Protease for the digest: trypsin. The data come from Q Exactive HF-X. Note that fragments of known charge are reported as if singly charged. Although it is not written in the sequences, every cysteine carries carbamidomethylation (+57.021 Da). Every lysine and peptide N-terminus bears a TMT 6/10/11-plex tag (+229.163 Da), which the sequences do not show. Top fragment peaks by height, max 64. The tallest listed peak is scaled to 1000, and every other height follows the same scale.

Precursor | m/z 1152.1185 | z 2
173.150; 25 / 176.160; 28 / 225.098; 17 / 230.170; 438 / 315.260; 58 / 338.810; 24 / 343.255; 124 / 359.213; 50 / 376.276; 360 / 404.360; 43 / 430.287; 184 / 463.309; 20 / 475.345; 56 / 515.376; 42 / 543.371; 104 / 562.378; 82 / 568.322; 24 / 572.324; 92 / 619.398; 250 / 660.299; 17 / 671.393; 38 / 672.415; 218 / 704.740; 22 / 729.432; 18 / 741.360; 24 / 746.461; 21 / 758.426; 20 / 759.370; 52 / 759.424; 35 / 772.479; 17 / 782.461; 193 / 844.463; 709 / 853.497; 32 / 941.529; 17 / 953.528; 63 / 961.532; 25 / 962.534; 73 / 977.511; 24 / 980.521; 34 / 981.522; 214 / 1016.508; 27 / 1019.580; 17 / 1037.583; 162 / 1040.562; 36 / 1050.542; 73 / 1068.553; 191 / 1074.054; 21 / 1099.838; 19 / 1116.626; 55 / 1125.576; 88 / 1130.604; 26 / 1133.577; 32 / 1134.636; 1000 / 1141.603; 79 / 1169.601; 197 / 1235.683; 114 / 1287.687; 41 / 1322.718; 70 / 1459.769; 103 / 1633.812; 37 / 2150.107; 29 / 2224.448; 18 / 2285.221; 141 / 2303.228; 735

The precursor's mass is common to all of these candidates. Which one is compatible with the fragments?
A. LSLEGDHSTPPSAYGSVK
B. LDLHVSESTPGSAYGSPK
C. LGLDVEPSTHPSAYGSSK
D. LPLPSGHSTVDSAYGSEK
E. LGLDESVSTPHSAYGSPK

Answer: A
Matched b and y fragment ions: 20 for A, 2 for B, 3 for C, 2 for D and 4 for E.

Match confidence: 99%
Assigned peaks: 376.276 [y1], 475.345 [y2], 562.378 [y3], 619.398 [y4], 782.461 [y5], 853.497 [y6], 1037.583 [y8], 1134.636 [y9], 1235.683 [y10], 1322.718 [y11], 1459.769 [y12], 343.255 [b1], 430.287 [b2], 543.371 [b3], 672.415 [b4], 729.432 [b5], 844.463 [b6], 981.522 [b7], 1068.553 [b8], 1169.601 [b9], 1019.580 [y8-H2O], 1116.626 [y9-H2O], 1050.542 [b8-H2O], 315.260 [a1], 515.376 [a3], 953.528 [a7], 1040.562 [a8], 1141.603 [a9], 2303.228 [prec], 225.098 [int(HS)], 230.170 [whole tag]